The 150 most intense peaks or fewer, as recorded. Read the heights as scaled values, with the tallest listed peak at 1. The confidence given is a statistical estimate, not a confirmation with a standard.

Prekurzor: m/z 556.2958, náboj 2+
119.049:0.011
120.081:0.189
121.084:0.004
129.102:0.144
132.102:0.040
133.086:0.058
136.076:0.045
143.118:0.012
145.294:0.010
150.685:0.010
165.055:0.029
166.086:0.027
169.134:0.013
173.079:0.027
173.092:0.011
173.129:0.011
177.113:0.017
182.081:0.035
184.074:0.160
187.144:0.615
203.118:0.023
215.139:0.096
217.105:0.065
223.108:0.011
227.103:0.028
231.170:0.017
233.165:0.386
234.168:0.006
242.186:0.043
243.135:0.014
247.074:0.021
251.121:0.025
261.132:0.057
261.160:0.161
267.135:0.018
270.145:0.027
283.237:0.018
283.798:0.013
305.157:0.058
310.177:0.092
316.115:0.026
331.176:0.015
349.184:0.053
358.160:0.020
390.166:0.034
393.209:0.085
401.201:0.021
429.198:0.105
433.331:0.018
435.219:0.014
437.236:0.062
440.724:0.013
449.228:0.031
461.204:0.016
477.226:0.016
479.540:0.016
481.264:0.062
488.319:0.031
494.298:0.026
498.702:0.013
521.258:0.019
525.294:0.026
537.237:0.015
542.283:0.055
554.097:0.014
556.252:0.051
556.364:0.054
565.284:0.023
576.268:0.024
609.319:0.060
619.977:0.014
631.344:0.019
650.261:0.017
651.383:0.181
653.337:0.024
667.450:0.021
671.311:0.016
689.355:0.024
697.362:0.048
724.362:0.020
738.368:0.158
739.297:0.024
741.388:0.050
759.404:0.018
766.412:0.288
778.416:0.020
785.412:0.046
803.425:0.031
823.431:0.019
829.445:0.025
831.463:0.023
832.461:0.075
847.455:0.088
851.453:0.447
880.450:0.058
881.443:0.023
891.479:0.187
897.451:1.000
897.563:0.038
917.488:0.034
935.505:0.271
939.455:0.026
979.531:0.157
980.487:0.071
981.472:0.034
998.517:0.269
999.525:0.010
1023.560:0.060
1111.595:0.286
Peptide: TIMDYTRVL (prob. 80%) or TIMDYTRVI (prob. 20%)
These differ only by I and L, which have the same mass.
Measured neutral mass: 1110.577 Da
Fragment matches, assuming the first: 132.102 (y1), 231.170 (y2), 488.319 (y4), 651.383 (y5), 766.412 (y6), 897.451 (y7), 449.228 (y7++), 215.139 (b2), 461.204 (b4), 980.487 (b8), 187.144 (a2), 136.076 (Imm-Y)

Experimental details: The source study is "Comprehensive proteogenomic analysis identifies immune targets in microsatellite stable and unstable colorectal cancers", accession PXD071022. Source organism: Homo sapiens. Sample conditions: material: primary tumor tissue (colon); clinical group: colorectal adenocarcinoma; extract: HLA class I peptides (W6/32 immunoprecipitation). The peptides went into the measurement without being digested by a protease. Instrument | Orbitrap Ascend.